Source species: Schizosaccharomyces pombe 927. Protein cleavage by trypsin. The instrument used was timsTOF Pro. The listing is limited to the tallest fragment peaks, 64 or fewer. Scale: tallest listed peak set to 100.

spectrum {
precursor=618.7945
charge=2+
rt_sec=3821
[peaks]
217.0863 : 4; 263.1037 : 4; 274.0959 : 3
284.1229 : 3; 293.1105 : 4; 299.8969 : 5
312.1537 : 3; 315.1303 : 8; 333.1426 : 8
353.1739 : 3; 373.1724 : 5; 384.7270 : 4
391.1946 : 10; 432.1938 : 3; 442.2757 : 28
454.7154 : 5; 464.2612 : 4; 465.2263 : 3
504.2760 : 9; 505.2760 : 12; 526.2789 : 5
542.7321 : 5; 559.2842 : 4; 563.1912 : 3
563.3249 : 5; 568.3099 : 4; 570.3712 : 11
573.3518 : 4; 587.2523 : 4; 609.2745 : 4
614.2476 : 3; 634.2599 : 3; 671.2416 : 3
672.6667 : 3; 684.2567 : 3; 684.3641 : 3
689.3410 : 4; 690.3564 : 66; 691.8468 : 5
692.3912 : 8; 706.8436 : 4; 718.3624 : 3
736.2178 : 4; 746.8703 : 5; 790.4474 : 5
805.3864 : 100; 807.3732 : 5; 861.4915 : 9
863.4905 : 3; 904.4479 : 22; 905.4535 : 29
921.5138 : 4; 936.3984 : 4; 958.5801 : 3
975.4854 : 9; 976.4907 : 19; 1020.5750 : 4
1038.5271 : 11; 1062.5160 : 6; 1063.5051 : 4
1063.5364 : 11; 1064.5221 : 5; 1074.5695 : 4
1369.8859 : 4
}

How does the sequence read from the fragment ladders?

From precursor m/z 618.7945 and charge 2+, the neutral mass comes to 1235.574 Da.

y series (read from the C-terminus; start 19.018, water plus a proton):
y? 391.1946: +372.1768 = a mass that would fit W + W
y? 504.2760: +113.0814 = L/I
y? 690.3564: +186.0804 = W
y? 805.3864: +115.0300 = D
y? 904.4479: +99.0615 = V
y? 975.4854: +71.0375 = A
y? 1062.5160: +87.0306 = S
Spacing between the final y ion and MH+: 174.07 = a mass that would fit S + S

The steps fix (174.07 Da)SAVDWL(372.1768 Da), where a mass stands for residues that they leave open. Each L may be isoleucine.

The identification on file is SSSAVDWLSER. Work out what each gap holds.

174.07: SS, 174.064 by calculation
372.1768: SER, 372.176 by calculation
The whole peptide comes to 1235.578 Da, against 1235.574 measured.

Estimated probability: 0.99
Ions assigned: b4-H2O+ = 315.1303, b4+ = 333.1426, int. SAVD = 373.1724, y3+ = 391.1946, y4+ = 504.2760, y5+ = 690.3564, y6+ = 805.3864, y7+ = 904.4479, y8+ = 975.4854, y9+ = 1062.5160